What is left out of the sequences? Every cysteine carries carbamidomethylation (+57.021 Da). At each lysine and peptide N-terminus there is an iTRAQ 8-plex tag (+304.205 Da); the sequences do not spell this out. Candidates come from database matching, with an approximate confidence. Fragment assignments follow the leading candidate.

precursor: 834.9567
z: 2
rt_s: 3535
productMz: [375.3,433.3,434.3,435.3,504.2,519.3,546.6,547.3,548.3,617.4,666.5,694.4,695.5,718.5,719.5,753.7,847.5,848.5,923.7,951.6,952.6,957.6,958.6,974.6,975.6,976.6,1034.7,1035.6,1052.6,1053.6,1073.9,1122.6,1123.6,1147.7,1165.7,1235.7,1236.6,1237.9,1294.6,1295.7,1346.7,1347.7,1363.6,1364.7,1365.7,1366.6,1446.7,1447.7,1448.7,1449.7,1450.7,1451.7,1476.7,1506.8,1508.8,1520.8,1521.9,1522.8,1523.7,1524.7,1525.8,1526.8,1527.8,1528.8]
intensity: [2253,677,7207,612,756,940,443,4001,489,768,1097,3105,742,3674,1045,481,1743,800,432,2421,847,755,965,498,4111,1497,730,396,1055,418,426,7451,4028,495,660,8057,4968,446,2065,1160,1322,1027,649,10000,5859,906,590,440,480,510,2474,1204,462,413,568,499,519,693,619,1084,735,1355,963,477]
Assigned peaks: y3 +SLR at 375.3, y4 +E at 504.2, y5 +L at 617.4, y6 +T at 718.5, y7 +E at 847.5, y8 +Q at 975.6, y9 +F at 1122.6, y10 +L at 1235.7, b1 +E at 434.3, b2 +L at 547.3, b3 +F at 694.4, b5 +QE at 951.6, b6 +T at 1052.6, b7 +L at 1165.7, b8 +E at 1294.6, y8-H2O at 957.6, y8-NH3 at 958.6, b6-H2O at 1034.7, b7-H2O at 1147.7, b10-H2O at 1476.7, a2 at 519.3, a3 at 666.5, b1 13C at 435.3, b2 13C at 548.3, b3 13C at 695.5, y6 13C at 719.5, y7 13C at 848.5, b5 13C at 952.6, y8 13C at 976.6, b6 13C at 1053.6, y9 13C at 1123.6, y10 13C at 1236.6, b8 13C at 1295.7
Peptide: ELFQETLESLR
Confidence: 0.99
Modified residues: only the fixed ones | Calculated mass: 1667.9037 Da | Backbone bonds with an ion: 8 of 10

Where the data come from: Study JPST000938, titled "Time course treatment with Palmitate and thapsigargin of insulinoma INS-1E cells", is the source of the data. The sample comes from Rattus rattus. Sample details: material: INS-1E insulinoma cells; strain: INS-1E. Cleaved with trypsin. The fragmentation method was CID, and the measurements were made on LTQ Orbitrap Velos. The fragment scans are low resolution (about ±0.5 m/z).